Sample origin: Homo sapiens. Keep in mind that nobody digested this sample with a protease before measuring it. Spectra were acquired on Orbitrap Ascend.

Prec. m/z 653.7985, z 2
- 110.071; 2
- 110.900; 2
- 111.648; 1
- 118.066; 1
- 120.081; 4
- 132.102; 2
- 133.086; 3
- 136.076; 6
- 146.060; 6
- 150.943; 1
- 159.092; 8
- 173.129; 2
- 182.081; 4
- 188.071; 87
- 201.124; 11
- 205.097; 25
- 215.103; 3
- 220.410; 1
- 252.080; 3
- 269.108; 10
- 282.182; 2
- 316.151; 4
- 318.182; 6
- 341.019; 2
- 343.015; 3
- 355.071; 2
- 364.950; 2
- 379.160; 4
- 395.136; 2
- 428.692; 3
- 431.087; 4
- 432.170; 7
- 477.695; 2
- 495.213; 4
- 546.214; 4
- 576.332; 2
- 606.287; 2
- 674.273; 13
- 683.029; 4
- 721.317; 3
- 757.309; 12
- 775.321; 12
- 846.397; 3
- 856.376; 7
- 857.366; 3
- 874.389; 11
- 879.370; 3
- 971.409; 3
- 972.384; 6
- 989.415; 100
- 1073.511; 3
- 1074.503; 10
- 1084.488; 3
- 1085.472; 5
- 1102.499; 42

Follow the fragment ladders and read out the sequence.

A neutral mass of 1305.582 Da follows from the precursor at m/z 653.7985 with charge 2+.

b ladder, read from the N-terminal end, beginning with a proton (1.007):
b2 269.108: +268.101 = a gap that fits H + M (order open)
b3 432.170: +163.062 = Y
b4 546.214: +114.044 = N
b5 674.273: +128.059 = Q
b6 775.321: +101.048 = T
b7 874.389: +99.068 = V
b8 989.415: +115.026 = D
b9 1102.499: +113.084 = L/I
Last b -> MH+ - H2O (whole peptide): 186.08 = W

That gives [gap 268.101]YNQTVDLW; these steps do not settle the rest. Each L may be isoleucine.

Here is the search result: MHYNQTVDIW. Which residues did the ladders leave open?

The gap of 268.101 is MH, calculated 268.099.
Peptide mass: 1305.581 Da (calculated).

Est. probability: 99%
Fragment ions:
110.071 imm H
136.076 imm Y
159.092 imm W
173.129 int TV-CO
201.124 int TV
205.097 y(1)
215.103 int VD
269.108 b(2)
316.151 int TVD
318.182 y(2)
379.160 b(6)-H2O^2
428.692 b(7)-H2O^2
432.170 b(3)
495.213 b(8)^2
546.214 b(4)
674.273 b(5)
757.309 b(6)-H2O
775.321 b(6)
846.397 a(7)
856.376 b(7)-H2O
857.366 b(7)-NH3
874.389 b(7)
971.409 b(8)-H2O
972.384 b(8)-NH3
989.415 b(8)
1074.503 a(9)
1084.488 b(9)-H2O
1085.472 b(9)-NH3
1102.499 b(9)